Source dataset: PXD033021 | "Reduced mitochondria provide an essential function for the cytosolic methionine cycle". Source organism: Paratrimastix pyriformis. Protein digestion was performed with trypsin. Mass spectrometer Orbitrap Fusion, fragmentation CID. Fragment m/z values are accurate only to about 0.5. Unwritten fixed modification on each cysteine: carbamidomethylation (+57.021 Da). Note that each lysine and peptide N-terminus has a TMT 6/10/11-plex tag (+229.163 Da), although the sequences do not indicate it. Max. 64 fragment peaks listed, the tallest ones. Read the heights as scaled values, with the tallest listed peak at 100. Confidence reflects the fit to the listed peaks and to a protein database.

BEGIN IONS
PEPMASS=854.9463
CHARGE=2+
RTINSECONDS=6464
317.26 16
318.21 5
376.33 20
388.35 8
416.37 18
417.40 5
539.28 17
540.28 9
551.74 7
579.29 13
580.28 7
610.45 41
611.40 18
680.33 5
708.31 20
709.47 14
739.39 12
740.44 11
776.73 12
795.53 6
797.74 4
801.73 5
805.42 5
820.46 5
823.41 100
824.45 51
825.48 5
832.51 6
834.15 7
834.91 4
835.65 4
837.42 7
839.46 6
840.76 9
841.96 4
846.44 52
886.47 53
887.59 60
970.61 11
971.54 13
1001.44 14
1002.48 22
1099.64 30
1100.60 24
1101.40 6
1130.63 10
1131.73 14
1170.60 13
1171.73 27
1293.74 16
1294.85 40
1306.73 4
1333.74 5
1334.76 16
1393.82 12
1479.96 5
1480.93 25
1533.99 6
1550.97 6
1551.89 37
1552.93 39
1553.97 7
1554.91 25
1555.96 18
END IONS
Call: SVYEDFEAYK
Chance of being right: 99%
Modified residues: only the fixed ones | Elemental formula: C74[13C]8H119N13[15N]2O24 | Calculated monoisotopic mass: 1707.8761 Da | Share of listed intensity explained: 49% | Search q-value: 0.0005 | Protein: Cathepsin B (PAPYR_4682, A0ABQ8UM78) | Position in protein: 261-270 | Protein's organism: Paratrimastix pyriformis
Peak assignments:
- y1+ +K, 376.33
- y2+ +Y, 539.28
- y3+ +A, 610.45
- y4+ +E, 739.39
- y5+ +F, 886.47
- y6+ +D, 1001.44
- y7+ +E, 1130.63
- y8+ +Y, 1293.74
- b1+ +S, 317.26
- b2+ +V, 416.37
- b3+ +Y, 579.29
- b4+ +E, 708.31
- b5+ +D, 823.41
- b6+ +F, 970.61
- b7+ +E, 1099.64
- b8+ +A, 1170.60
- b9+ +Y, 1333.74
- b5-H2O+, 805.42
- a2+, 388.35
- a4+, 680.33
- a5+, 795.53
- b2+ 13C, 417.40
- b3+ 13C, 580.28
- y3+ 13C, 611.40
- b5+ 13C, 824.45
- b7+ 13C, 1100.60